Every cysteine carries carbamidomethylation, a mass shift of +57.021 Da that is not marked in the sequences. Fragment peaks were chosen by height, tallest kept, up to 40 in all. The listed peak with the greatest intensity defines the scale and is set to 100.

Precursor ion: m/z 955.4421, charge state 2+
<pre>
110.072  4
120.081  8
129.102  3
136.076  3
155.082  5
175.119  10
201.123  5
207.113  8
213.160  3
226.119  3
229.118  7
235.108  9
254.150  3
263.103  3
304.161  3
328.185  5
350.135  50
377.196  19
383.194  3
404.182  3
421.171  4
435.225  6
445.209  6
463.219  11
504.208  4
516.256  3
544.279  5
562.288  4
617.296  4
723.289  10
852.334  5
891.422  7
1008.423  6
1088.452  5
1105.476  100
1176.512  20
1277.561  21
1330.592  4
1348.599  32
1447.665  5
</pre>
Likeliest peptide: SFDLVATAPGVEACDMAR
Certainty: 99%
Monoisotopic mass: 1908.8710 Da; Error: -0.7 ppm; Bond coverage: 12 of 17; Order not shown by the fragments: S1-F2, G10-V11, A13-D15, M16-A17
Peak assignments: y1 at 175.119 | y3 at 377.196 | y6 at 723.289 | y7 at 852.334 | y9 at 1008.423 | y10 at 1105.476 | y11 at 1176.512 | y12 at 1277.561 | y13 at 1348.599 | y14 at 1447.665 | b2 at 235.108 | b3 at 350.135 | b4 at 463.219 | b5 at 562.288 | y10-NH3 at 1088.452 | y13-H2O at 1330.592 | b4-H2O at 445.209 | b5-H2O at 544.279 | a2 at 207.113 | a4 at 435.225 | int(PG) at 155.082 | int(DL-CO) at 201.123 | int(LV) at 213.160 | int(APG) at 226.119 | int(DL) at 229.118 | int(PGV) at 254.150 | int(FD) at 263.103 | int(DLV) at 328.185 | int(PGVE) at 383.194 | imm(F) at 120.081

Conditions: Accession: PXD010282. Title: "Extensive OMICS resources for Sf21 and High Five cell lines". The study covers Spodoptera frugiperda and Trichoplusia ni. Sample conditions: strain: Sf21; material: cells; extract: tryptic peptides, high pH reversed-phase prefractionated; method: MaxQuant Andromeda peak list, HCD FTMS. Protein cleavage by trypsin. Charge deconvolution was applied to those fragments whose charge was readable.